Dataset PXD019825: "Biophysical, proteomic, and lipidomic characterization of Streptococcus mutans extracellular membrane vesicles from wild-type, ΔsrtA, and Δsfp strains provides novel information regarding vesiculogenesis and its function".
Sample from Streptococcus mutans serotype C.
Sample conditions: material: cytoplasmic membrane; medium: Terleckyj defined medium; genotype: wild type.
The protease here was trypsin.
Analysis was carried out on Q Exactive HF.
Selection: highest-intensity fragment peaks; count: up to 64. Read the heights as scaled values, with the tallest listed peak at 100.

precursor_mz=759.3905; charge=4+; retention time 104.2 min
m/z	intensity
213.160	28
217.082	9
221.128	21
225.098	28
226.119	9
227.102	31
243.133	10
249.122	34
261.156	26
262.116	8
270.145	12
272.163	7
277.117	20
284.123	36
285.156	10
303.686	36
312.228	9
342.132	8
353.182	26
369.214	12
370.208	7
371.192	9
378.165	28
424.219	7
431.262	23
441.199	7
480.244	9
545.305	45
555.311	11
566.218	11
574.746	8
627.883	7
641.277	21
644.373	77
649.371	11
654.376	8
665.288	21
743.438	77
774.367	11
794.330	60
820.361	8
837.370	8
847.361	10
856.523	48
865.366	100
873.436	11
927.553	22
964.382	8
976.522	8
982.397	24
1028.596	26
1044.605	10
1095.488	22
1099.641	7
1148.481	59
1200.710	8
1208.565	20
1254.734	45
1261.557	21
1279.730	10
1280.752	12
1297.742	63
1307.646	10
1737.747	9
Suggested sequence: SHPDEVEAPEGITFEVPTATAIVVNGINK
Estimated probability: 0.99
Error: +1.1 ppm; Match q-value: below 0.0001; Source protein: Large ribosomal subunit protein uL6 (rplF, Q8DS28); Order taken from the database: S1-H2, P3-E5, P9-G11, T13-V16, G26-I27, N28-K29
Marked peaks:
261.156 → y(2)
431.262 → y(4)
545.305 → y(5)
644.373 → y(6)
743.438 → y(7)
856.523 → y(8)
927.553 → y(9)
1028.596 → y(10)
1099.641 → y(11)
1200.710 → y(12)
1297.742 → y(13)
649.371 → y(13)^2
225.098 → b(2)
566.218 → b(5)
665.288 → b(6)
794.330 → b(7)
865.366 → b(8)
1148.481 → b(11)
574.746 → b(11)^2
1261.557 → b(12)
1279.730 → y(13)-H2O
847.361 → b(8)-H2O
837.370 → a(8)
213.160 → internal IV
221.128 → internal TF-CO
227.102 → internal PE
249.122 → internal TF
270.145 → internal PTA
277.117 → internal FE
284.123 → internal PEG
285.156 → internal NGI
312.228 → internal IVV
342.132 → internal PDE
369.214 → internal VPTA
370.208 → internal VVNG
371.192 → internal PTAT
378.165 → internal TFE
441.199 → internal PDEV
555.311 → internal PTATAI
641.277 → internal PDEVEA